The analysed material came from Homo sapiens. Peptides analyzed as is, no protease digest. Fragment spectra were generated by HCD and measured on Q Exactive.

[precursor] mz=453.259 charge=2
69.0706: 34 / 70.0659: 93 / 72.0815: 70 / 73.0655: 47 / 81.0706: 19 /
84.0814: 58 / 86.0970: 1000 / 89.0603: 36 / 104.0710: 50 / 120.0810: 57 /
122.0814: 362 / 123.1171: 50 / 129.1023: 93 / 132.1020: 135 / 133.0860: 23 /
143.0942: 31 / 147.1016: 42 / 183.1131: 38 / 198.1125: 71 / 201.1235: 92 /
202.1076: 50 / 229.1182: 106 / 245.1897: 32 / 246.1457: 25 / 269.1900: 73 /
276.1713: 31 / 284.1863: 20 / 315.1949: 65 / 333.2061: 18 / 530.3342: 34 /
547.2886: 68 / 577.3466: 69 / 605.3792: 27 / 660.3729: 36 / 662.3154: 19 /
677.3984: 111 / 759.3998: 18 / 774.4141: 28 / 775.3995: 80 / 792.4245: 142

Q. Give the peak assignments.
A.
- y1, 132.1020
- y2, 246.1457
- y5, 530.3342
- y6, 677.3984
- y7, 792.4245
- b2, 229.1182
- b6, 660.3729
- b7, 774.4141
- y7-17, 775.3995
- a2, 201.1235
- internal-FK, 276.1713
- immonium V, 72.0815
- immonium K-17, 84.0814
- immonium L/I, 86.0970
- immonium F, 120.0810

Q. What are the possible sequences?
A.
  IDFKGVNL: 0.98

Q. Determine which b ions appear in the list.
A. b2, b6 and b7.